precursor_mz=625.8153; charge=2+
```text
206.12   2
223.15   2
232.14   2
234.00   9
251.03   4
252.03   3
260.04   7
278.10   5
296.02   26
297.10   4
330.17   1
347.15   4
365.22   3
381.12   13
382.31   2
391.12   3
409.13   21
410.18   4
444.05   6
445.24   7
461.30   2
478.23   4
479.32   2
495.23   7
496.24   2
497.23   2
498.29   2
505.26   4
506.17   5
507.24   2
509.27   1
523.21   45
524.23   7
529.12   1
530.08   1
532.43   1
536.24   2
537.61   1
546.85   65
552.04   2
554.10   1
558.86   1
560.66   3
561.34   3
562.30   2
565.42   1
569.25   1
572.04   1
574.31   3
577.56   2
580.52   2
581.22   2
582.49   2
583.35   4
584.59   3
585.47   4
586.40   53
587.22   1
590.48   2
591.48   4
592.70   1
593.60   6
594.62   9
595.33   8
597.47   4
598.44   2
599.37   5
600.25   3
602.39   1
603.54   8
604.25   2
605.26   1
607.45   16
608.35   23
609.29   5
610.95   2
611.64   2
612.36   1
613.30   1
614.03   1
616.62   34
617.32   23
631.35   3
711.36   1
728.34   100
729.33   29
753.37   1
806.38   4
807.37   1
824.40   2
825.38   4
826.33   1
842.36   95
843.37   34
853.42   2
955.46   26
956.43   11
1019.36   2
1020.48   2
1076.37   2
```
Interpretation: GTHINPGENVGR
Reliability: very high
Mods: none; Elemental formula: C51H83N19O18; Theoretical neutral mass: 1249.6163 Da; Error: -0.2 ppm; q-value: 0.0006; Order not shown by the fragments: G1-T2, N9-V10
Fragment matches:
232.14 y2
278.10 b3-H2O
296.02 b3
381.12 a4
391.12 b4-H2O
409.13 b4
410.18 b4 13C
445.24 y4
478.23 y9^2
495.23 a5
505.26 b5-H2O
506.17 b5-NH3
507.24 b5-NH3 13C
523.21 b5
524.23 b5 13C
546.85 y10^2
574.31 y5
616.62 precursor-H2O^2
631.35 y6
728.34 y7
729.33 y7 13C
806.38 b8
807.37 b8 13C
824.40 y8-H2O
825.38 y8-NH3
826.33 y8-NH3 13C
842.36 y8
843.37 y8 13C
955.46 y9
956.43 y9 13C
1019.36 b10
1020.48 b10 13C
1076.37 b11

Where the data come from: Digestion: trypsin. Instrument: LTQ Orbitrap Velos (fragmentation by CID). Fragment masses are of low resolution, good to about 0.5 m/z.